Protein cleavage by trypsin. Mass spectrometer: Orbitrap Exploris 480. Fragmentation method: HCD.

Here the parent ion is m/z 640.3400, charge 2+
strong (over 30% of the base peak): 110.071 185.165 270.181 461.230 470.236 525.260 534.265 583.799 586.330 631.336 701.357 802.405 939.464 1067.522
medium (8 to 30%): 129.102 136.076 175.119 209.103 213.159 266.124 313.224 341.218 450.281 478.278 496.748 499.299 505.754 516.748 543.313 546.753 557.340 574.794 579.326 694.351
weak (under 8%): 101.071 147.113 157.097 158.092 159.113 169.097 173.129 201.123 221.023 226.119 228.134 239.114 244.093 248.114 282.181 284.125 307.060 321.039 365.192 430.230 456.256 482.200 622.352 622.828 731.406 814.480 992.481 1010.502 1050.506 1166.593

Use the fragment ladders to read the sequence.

The neutral mass of the precursor (m/z 640.3400, 2+) is 1278.665 Da.

y ions, from the C-terminus, starting at water plus a proton (19.018):
y1 175.119: +156.101 = R
y? 499.299: +324.180 = a gap, not read here
y? 586.330: +87.031 = S
y? 701.357: +115.027 = D
y? 802.405: +101.048 = T
y? 939.464: +137.059 = H
y? 1010.502: +71.038 = A
y? 1067.522: +57.020 = G
y? 1166.593: +99.071 = V
From the end of the y ladder to the whole peptide (MH+): 113.08 = L/I

Stepping through the b ions from the N-terminus, beginning from a proton (1.007):
b2 213.159: +212.152 = a gap (could be L/I + V, in either order)
b3 270.181: +57.022 = G
b4 341.218: +71.037 = A
b5 478.278: +137.060 = H
b6 579.326: +101.048 = T
b7 694.351: +115.025 = D
b? 992.481: +298.130 = a gap, not read here
Gap from the last b ion to MH+ - H2O: 269.18 = a gap (could be L/I + R, in either order)

Across the two ladders, b 992.481 to the complement of y 499.299: 211.10 = a gap (could be N + P, in either order)
Across the two ladders, b 992.481 to the complement of y 175.119: 113.08 = L/I

Sequence with mass gaps: LVGAHTDS<211.10>LR. Any L could be I.

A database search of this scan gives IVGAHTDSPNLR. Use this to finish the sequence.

PN accounts for the 211.10 gap (calc. 211.096).
Peptide mass: 1278.668 Da (calculated).

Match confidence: 99%
Explained peaks: 175.119: y(1)+ | 499.299: y(4)+ | 586.330: y(5)+ | 701.357: y(6)+ | 802.405: y(7)+ | 939.464: y(8)+ | 470.236: y(8)++ | 1010.502: y(9)+ | 505.754: y(9)++ | 1067.522: y(10)+ | 534.265: y(10)++ | 1166.593: y(11)+ | 583.799: y(11)++ | 213.159: b(2)+ | 270.181: b(3)+ | 341.218: b(4)+ | 478.278: b(5)+ | 579.326: b(6)+ | 694.351: b(7)+ | 992.481: b(10)+ | 496.748: b(10)++ | 158.092: y(1)-NH3+ | 461.230: y(8)-H2O++ | 525.260: y(10)-H2O++ | 574.794: y(11)-H2O++ | 185.165: a(2)+ | 313.224: a(4)+ | 450.281: a(5)+ | 631.336: precursor-H2O++ | 129.102: VG-CO internal | 157.097: VG internal | 209.103: AH internal | 228.134: NL internal | 239.114: HT internal | 266.124: GAH internal | 365.192: VGAH internal | 110.071: imm(H)